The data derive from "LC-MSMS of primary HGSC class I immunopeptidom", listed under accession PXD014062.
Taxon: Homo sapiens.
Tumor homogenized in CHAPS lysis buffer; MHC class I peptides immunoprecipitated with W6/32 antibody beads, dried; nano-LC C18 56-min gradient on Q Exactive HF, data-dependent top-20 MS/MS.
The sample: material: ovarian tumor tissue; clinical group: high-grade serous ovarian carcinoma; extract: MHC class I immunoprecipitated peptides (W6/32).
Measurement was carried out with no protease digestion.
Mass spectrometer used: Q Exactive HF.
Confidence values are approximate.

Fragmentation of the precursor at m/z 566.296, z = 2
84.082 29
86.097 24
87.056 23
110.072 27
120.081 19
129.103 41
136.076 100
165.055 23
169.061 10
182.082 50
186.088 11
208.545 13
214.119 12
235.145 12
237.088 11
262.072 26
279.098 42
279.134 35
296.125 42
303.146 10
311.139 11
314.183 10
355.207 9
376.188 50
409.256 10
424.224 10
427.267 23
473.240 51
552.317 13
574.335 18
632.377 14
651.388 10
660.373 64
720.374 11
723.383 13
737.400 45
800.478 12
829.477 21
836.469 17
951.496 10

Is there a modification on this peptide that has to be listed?
None to report.

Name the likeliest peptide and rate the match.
{"GQKIFYVNY": "99%"}

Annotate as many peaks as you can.
  84.08 imm. K-NH3
  86.10 imm. L/I
  87.06 imm. N
  120.08 imm. F
  136.08 imm. Y
  169.06 b2-NH3
  182.08 y1
  186.09 b2
  214.12 int. VN
  279.10 y2-NH3
  296.13 y2
  311.14 int. FY
  314.18 b3
  409.26 b4-H2O
  424.22 int. IFY
  427.27 b4
  552.32 int. KIFY
  574.34 b5
  720.37 b6-NH3
  737.40 b6
  836.47 b7